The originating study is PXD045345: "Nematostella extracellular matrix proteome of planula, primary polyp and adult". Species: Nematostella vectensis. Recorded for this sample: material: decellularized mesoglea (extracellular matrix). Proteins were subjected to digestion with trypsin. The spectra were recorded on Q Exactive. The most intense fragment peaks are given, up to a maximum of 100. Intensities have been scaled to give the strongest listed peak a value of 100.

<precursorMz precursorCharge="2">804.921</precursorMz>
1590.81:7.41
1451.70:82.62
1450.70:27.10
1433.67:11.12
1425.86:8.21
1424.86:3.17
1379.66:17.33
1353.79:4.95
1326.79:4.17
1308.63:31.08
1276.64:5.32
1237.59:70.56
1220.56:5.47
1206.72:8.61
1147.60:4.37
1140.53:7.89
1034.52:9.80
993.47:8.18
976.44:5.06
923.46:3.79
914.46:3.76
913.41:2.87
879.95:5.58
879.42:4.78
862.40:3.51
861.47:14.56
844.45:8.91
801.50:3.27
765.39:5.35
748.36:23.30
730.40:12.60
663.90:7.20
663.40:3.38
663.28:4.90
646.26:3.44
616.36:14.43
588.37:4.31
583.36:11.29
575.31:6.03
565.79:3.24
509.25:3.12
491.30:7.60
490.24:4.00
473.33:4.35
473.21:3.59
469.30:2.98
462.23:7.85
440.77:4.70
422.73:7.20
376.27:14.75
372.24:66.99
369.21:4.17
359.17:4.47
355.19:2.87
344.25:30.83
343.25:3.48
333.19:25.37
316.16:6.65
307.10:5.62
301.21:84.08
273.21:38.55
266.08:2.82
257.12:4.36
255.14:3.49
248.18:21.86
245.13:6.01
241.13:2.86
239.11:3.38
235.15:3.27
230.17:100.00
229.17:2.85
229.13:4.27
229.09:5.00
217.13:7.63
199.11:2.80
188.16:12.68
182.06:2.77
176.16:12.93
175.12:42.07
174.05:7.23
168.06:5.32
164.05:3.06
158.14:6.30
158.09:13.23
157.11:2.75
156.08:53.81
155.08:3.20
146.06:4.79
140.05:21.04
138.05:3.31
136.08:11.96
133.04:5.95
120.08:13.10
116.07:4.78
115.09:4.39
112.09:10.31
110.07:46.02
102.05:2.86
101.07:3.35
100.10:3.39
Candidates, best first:
- [TMT6plex]-AAPFNNW[Trp->Kynurenin]LESAR [probable]
Molecular formula: C69[13C]4H110N19[15N]O21; Monoisotopic mass: 1607.8259 Da; Cleavages seen: 10 of 11; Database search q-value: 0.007; Observed mass: 1607.827 Da
Annotation:
  230.17 tag ion
  301.21 b_1
  1237.59 y_10
  372.24 b_2
  175.12 y_1
  273.21 a_1
  1308.63 y_11
  344.25 a_2
  333.19 y_3
  748.36 y_6-NH3
  616.36 b_4
  158.09 y_1-NH3
  120.08 imm(F)
  730.40 b_5
  112.09 imm(R-NH3)
  1034.52 b_7
  844.45 b_6
  993.47 y_8
  1140.53 y_9
  462.23 y_4
  217.13 internal PF-CO
  316.16 y_3-NH3
  575.31 y_5
  245.13 internal PF
  1220.56 y_10-NH3
  765.39 y_6
  1276.64 b_9
  976.44 y_8-NH3
  229.09 internal NN
  663.28 internal PFNNW[Trp->Kynurenin]
  879.42 y_7
  359.17 internal PFN
  1147.60 b_8
  588.37 a_4
  229.13 y_2-NH3
  473.21 internal PFNN
  862.40 y_7-NH3
  469.30 b_3
  102.05 imm(E)
  157.11 y_1-H2O